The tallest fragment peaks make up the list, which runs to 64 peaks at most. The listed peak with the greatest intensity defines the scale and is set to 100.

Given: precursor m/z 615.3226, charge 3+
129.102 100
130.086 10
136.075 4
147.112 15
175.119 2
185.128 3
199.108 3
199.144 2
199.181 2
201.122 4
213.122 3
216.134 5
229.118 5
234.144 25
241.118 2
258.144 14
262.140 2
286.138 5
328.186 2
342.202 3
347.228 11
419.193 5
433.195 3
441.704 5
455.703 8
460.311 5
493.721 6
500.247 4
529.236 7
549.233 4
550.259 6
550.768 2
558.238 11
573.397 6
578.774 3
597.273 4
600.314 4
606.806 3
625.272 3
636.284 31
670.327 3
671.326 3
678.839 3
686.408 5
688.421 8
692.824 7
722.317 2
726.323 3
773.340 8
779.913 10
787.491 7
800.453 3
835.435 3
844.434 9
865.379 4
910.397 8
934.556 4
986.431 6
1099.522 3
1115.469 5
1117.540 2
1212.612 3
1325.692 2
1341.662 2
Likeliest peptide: [+57.0215]-VESDREHFVDLLLSK (85%); or none of these (15%)
PTMs: carbamidomethylation on the N-terminus
Molecular formula: C81H130N22O27
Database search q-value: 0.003
Assigned peaks:
129.102  a(1)
130.086  y(1)-NH3
147.112  y(1)
201.122  internal LS
216.134  y(2)-H2O
229.118  internal DL
234.144  y(2)
258.144  a(2)
286.138  b(2)
328.186  internal VDL
342.202  internal DLL
347.228  y(3)
455.703  b(7)++
460.311  y(4)
529.236  b(8)++
573.397  y(5)
578.774  b(9)++
636.284  b(10)++
688.421  y(6)
692.824  b(11)++
773.340  b(6)
779.913  y(13)++
787.491  y(7)
835.435  y(14)-H2O++
844.434  y(14)++
910.397  b(7)
934.556  y(8)

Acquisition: Digestion protease: trypsin.